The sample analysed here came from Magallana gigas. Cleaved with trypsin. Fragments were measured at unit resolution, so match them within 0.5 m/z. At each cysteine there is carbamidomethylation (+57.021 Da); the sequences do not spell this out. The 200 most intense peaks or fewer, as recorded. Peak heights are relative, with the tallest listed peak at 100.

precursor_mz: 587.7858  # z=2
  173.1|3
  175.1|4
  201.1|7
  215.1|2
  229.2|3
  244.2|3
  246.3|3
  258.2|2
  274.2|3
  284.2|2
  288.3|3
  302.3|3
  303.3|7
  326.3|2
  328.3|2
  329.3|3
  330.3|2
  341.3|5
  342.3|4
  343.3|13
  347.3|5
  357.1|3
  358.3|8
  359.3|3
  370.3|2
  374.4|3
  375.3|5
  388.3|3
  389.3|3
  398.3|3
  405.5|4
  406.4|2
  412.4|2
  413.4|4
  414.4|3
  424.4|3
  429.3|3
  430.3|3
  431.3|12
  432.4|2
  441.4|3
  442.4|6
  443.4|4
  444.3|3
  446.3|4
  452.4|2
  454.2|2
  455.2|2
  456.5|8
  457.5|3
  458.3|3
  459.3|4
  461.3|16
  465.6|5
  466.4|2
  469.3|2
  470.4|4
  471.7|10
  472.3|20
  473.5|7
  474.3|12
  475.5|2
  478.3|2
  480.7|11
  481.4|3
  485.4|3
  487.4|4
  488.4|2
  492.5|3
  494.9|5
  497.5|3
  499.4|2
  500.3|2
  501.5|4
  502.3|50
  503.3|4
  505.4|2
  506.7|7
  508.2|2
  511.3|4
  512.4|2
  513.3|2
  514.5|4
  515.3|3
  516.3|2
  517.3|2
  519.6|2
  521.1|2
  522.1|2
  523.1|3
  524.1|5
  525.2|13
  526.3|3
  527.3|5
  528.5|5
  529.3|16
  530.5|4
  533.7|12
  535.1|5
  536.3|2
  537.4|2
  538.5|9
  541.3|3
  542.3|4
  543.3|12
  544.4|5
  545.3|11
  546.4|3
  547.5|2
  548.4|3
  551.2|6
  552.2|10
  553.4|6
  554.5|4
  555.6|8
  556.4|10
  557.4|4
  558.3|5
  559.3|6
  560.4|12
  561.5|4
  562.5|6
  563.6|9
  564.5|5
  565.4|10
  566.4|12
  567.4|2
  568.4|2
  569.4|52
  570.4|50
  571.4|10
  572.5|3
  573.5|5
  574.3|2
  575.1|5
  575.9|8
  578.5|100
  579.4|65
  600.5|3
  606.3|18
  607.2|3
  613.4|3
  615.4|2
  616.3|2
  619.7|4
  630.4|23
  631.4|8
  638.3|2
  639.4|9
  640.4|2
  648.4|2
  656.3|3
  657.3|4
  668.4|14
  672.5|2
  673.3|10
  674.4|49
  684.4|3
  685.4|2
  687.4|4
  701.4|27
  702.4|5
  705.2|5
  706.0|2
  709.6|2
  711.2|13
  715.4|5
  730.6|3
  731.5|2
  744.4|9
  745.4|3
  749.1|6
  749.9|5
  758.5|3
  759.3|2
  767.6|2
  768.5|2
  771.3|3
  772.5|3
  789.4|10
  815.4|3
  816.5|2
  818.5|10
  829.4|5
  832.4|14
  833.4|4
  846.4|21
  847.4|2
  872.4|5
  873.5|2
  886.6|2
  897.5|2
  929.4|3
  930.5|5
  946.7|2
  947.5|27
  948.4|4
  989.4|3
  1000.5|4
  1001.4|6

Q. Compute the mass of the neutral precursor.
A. Mass (neutral) 1173.557 Da, computed as (m/z − 1.00728) × 2.

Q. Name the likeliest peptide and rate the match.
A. VDQMAQAQQR
Confidence: 99%

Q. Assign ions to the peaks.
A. 175.1 y1 | 431.3 y3 | 502.3 y4 | 630.4 y5 | 701.4 y6 | 832.4 y7 | 480.7 y8^2 | 538.5 y9^2 | 215.1 b2 | 343.3 b3 | 474.3 b4 | 545.3 b5 | 673.3 b6 | 744.4 b7 | 872.4 b8 | 1000.5 b9 | 656.3 b6-NH3 | 578.5 precursor-H2O^2 | 432.4 y3 13C | 503.3 y4 13C | 546.4 b5 13C | 631.4 y5 13C | 702.4 y6 13C | 745.4 b7 13C | 833.4 y7 13C | 873.5 b8 13C

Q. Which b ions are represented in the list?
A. b2, b3, b4, b5, b6, b7, b8 and b9.

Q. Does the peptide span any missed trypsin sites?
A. Missed sites: 0.

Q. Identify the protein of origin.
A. PDZ domain-containing protein (A0A8W8KY58), residues 13 to 22 (not unique: other genes encoding it, 1).

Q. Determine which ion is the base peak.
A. At m/z 578.5: precursor-H2O^2, corresponding to the whole peptide after loss of water.